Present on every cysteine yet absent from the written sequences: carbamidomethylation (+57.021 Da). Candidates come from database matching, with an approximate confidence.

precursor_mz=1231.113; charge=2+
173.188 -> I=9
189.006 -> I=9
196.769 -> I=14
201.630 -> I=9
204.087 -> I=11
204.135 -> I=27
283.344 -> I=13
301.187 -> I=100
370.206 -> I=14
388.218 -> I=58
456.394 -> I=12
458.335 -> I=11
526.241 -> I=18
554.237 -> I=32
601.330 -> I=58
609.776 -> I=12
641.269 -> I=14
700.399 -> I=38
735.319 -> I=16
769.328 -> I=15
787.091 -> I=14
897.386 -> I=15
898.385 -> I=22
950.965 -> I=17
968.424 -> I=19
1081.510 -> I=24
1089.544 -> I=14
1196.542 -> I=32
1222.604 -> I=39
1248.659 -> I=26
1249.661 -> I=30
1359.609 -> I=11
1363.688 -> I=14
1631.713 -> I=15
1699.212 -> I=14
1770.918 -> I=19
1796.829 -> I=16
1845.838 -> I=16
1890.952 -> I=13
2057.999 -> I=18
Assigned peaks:
m/z 204.135: y2
m/z 301.187: y3
m/z 370.206: y4-H2O
m/z 388.218: y4
m/z 554.237: b5-NH3
m/z 601.330: y7
m/z 641.269: b6-NH3
m/z 700.399: y8
m/z 769.328: b7-NH3
m/z 897.386: b8-NH3
m/z 968.424: b9-NH3
m/z 1081.510: b10-NH3
m/z 1196.542: b11-NH3
m/z 1222.604: prec-NH3²⁺
m/z 1248.659: y13
m/z 1249.661: y13 iso1
m/z 1363.688: y14
m/z 1631.713: b15-NH3
m/z 1890.952: y19
Leading candidate: QGTFHSQQALDYGSQLVGGVSPGK - 90%
Modifications: none | Theoretical neutral mass: 2460.2034 Da | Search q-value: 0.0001 | Source protein: Succinate--CoA ligase [ADP/GDP-forming] subunit alpha, mitochondrial (SUCLG1, A0A8C4IX68) | Residues: 52-75 | Taxon: Dicentrarchus labrax | Precursor neutral mass: 2460.211 Da | Order not fixed by the main ion series: Q1-H5, S6-L10, Y12-L16, G18-V20, G23-K24

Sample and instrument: The sample derives from Dicentrarchus labrax. The sample: material: liver; time: 85 days of feeding. The digesting enzyme was trypsin. Measured on Q Exactive.